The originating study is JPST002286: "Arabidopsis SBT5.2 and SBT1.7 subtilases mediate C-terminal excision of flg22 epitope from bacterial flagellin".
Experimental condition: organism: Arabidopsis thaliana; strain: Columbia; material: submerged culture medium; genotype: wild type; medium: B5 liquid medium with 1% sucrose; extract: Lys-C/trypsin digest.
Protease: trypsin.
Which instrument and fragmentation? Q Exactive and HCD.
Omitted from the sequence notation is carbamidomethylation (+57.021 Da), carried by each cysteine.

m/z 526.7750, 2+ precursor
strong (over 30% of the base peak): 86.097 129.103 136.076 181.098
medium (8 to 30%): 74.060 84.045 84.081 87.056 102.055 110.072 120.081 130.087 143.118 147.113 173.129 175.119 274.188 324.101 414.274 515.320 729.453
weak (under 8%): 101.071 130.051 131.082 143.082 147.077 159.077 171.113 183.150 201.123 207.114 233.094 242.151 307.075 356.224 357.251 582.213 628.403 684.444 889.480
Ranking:
  YCTITGPLK: 99%
Chemical formula: C47H77N11O14S
Monoisotopic mass: 1051.5372 Da
Error: -1.7 ppm
Share of listed intensity explained: 61%
Bonds covered: 7 of 8
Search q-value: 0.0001
Precursor neutral mass: 1051.535 Da
Fragment matches:
| m/z | ion |
|---|---|
| 147.113 | y1 |
| 357.251 | y3 |
| 414.274 | y4 |
| 515.320 | y5 |
| 628.403 | y6 |
| 729.453 | y7 |
| 889.480 | y8 |
| 324.101 | b2 |
| 129.103 | y1-18 |
| 130.087 | y1-17 |
| 356.224 | y7-18^2 |
| 131.082 | internal TG-28 |
| 159.077 | internal TG |
| 74.060 | imm. T |
| 84.081 | imm. K-17 |
| 86.097 | imm. L/I |
| 136.076 | imm. Y |